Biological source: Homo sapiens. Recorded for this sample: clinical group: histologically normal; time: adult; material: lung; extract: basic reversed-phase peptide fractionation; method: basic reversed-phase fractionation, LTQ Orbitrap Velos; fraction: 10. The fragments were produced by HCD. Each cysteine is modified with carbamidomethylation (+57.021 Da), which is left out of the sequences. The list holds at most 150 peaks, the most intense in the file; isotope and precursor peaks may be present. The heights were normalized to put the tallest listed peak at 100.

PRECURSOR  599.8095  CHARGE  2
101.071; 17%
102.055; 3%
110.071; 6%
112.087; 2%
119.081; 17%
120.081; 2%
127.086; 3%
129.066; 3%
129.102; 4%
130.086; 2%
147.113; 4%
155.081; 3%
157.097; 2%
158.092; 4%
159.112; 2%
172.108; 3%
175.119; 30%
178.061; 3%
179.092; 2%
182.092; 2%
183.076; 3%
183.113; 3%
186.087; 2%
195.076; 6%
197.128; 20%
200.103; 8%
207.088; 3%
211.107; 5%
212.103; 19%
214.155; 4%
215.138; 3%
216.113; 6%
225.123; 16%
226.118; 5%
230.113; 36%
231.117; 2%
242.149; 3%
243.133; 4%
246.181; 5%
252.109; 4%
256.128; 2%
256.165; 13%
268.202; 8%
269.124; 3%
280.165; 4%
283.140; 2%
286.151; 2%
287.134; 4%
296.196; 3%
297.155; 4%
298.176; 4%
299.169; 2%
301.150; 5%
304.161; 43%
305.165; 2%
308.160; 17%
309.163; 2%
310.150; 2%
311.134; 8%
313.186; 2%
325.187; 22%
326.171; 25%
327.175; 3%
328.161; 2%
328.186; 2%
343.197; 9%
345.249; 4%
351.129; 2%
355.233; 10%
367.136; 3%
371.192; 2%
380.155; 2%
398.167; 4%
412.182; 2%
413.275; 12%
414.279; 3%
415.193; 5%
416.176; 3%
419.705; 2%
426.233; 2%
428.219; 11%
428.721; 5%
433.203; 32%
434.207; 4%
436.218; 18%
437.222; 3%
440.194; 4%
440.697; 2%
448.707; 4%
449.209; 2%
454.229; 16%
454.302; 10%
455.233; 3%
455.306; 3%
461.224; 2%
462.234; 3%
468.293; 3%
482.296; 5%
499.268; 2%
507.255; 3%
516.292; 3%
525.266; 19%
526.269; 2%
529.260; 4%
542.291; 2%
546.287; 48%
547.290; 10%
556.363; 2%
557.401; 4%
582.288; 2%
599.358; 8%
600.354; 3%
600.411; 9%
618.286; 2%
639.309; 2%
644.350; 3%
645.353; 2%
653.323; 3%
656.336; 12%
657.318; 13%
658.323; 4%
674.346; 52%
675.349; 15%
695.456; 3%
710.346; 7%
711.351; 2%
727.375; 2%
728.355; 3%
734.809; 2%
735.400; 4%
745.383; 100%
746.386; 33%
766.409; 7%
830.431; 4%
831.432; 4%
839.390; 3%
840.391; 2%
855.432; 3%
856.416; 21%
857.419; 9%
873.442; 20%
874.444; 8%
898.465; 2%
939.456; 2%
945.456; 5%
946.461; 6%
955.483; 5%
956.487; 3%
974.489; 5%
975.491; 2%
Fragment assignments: 175.12 y1 +R; 304.16 y2 +E; 433.20 y3 +E; 546.29 y4 +L; 674.35 y5 +Q; 745.38 y6 +A; 873.44 y7 +Q; 974.49 y8 +T; 225.12 b2 +[Gln->pyro-Glu]-QL; 326.17 b3 +T; 454.23 b4 +Q; 525.27 b5 +A; 653.32 b6 +Q; 766.41 b7 +L; 158.09 y1-NH3; 286.15 y2-H2O; 287.13 y2-NH3; 415.19 y3-H2O; 416.18 y3-NH3; 529.26 y4-NH3; 656.34 y5-H2O; 657.32 y5-NH3; 727.38 y6-H2O; 728.36 y6-NH3; 855.43 y7-H2O; 856.42 y7-NH3; 428.22 y7-H2O++; 308.16 b3-H2O; 436.22 b4-H2O; 507.26 b5-H2O; 197.13 a2; 298.18 a3; 426.23 a4; 172.11 int. QA-CO; 200.10 int. QA; 212.10 int. TQ-H2O; 214.16 int. QL-CO; 215.14 int. LT; 230.11 int. TQ; 242.15 int. QL; 243.13 int. LE; 283.14 int. TQA-H2O; 301.15 int. TQA; 313.19 int. AQL; 325.19 int. LTQ-H2O; 328.16 int. QAQ; 343.20 int. LTQ; 371.19 int. QLE; 101.07 imm(Q); 102.06 imm(E); 112.09 imm(R-NH3); 231.12 int. TQ isotope; 305.17 y2 isotope; 309.16 b3-H2O isotope; 327.18 b3 isotope; 428.72 y7-H2O++ isotope; 434.21 y3 isotope; 437.22 b4-H2O isotope; 455.23 b4 isotope; 526.27 b5 isotope; 547.29 y4 isotope; 658.32 y5-NH3 isotope; 675.35 y5 isotope; 746.39 y6 isotope; 857.42 y7-NH3 isotope; 874.44 y7 isotope; 975.49 y8 isotope
Assignment: [Gln->pyro-Glu]-QLTQAQLEER (99%)
Formula: C50H83N15O19; Monoisotopic mass: 1197.5990 Da; Precursor mass error: +4.6 ppm; Cleavages seen: 8 of 9; From protein: Caveolae-associated protein 1 (CAVIN1, Q6NZI2); Position in protein: 69-78; Organism: Homo sapiens